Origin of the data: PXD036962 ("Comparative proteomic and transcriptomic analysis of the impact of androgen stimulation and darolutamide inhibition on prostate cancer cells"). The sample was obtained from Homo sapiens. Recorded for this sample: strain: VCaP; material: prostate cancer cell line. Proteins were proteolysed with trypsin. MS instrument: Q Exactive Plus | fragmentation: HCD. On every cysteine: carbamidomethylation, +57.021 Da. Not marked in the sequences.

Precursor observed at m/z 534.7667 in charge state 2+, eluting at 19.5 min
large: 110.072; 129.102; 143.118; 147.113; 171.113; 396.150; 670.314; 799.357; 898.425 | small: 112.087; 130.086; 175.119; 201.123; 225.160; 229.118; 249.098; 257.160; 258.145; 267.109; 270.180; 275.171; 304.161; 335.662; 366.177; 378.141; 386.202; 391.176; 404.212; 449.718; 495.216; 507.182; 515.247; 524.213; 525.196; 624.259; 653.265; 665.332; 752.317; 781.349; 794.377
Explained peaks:
ion	m/z
immonium H	110.072
y_1-H2O+	129.102
y_1-NH3+	130.086
a_2+	143.118
y_1+	147.113
b_2+	171.113
internal-VE-CO	201.123
internal-VE	229.118
internal-EH-H2O	249.098
y_2-H2O+	257.160
y_2-NH3+	258.145
internal-EH	267.109
b_3+	270.180
y_2+	275.171
y_5++	335.662
internal-VEH	366.177
internal-EHE-H2O	378.141
y_3-H2O+	386.202
y_6-H2O++	391.176
internal-EHE	396.150
y_3+	404.212
y_7++	449.718
internal-VEHE	495.216
y_4-H2O+	515.247
internal-HEEQ	524.213
internal-EHEE	525.196
b_6+	665.332
y_5+	670.314
y_6-H2O+	781.349
y_6+	799.357
y_7+	898.425
First choice: GIVEHEEQK
Estimated confidence: very likely, 90%
Chemical formula: C45H73N13O17
Precursor mass error: -5.5 ppm
Source protein: Splicing factor C9orf78 (C9orf78, Q9NZ63)
Protein positions: 128-136
Taxon: Homo sapiens
Precursor neutral mass: 1067.519 Da
Residues the ladder does not order: G1-I2, H5-E6